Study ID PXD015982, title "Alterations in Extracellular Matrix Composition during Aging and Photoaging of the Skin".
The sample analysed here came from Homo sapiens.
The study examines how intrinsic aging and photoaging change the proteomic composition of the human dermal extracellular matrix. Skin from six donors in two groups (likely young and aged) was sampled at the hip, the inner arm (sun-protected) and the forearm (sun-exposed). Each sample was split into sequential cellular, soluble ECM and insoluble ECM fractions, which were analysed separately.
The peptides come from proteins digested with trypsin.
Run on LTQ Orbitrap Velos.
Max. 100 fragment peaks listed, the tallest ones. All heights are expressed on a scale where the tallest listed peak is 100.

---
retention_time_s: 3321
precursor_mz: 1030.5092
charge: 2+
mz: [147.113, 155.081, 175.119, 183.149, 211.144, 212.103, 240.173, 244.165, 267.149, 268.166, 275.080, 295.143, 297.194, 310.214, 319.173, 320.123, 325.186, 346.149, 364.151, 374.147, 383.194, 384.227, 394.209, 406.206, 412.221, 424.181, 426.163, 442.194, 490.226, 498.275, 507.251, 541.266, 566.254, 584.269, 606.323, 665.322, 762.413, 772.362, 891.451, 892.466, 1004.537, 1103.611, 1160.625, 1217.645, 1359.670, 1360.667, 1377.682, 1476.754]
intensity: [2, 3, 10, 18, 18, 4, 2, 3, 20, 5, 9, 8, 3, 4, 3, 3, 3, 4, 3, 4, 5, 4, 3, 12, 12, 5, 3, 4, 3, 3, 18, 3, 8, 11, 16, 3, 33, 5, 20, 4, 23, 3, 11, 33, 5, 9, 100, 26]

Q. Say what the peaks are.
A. y14+ = 1377.682; y8+ = 762.413; y13+ = 1217.645; y15+ = 1476.754; y10+ = 1004.537; y9+ = 891.451; int(PL) = 211.144; int(PL-CO) = 183.149; y5+ = 507.251; y6+ = 606.323; y4+ = 406.206; y12+ = 1160.625; b7+ = 584.269; y1+ = 175.119; y14-NH3+ = 1360.667; int(C(+57.02)GG) = 275.080; b7-H2O+ = 566.254; y14-H2O+ = 1359.670; int(GPL) = 268.166; y19-NH3++ = 892.466; int(GGP) = 212.103; int(PLV) = 310.214; y5-NH3+ = 490.226; int(GGPL) = 325.186; y11+ = 1103.611; int(GP) = 155.081; b8-H2O+ = 665.322; y3+ = 319.173

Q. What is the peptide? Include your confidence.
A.
* GDSGGPLVC(+57.02)GGVLEGVVTSGSR (99%)

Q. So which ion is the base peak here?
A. The peak at m/z 1377.682 belongs to y14+, i.e. the last 14 residues (CGGVLEGVVTSGSR), charge 1+.

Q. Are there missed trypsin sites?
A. No site was missed.

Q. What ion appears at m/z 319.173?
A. The peak at m/z 319.173 comes from y3+, that is, the last 3 residues (GSR), charge 1+.